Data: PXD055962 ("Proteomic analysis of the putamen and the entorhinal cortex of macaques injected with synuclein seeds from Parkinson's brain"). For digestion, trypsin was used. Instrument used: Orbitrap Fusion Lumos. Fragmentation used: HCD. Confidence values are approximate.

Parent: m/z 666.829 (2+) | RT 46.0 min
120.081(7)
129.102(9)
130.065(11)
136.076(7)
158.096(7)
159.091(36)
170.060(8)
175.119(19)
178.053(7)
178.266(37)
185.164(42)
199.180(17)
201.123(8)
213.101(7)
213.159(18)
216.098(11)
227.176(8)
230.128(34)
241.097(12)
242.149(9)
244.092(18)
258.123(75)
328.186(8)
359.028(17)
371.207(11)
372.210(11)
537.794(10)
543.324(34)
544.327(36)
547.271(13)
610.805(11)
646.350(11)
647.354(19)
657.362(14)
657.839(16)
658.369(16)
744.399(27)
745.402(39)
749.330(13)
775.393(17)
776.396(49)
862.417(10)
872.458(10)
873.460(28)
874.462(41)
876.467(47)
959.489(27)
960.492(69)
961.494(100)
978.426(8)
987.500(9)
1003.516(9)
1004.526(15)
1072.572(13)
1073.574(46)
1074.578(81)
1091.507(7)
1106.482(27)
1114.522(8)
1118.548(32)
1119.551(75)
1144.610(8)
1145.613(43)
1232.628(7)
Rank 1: LLDELSDPESSK (good)
Modifications: none
Elemental formula: C56H93N13O24
Monoisotopic mass: 1331.6456 Da
Backbone bonds with an ion: 4 of 11
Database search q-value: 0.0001
Measured neutral mass: 1331.643 Da
Order taken from the database: D3-E4, S6-D7, P8-K12
Peaks accounted for:
129.10 y1-H2O
199.18 a2
227.18 b2
547.27 y5
749.33 y7
862.42 y8
1106.48 y10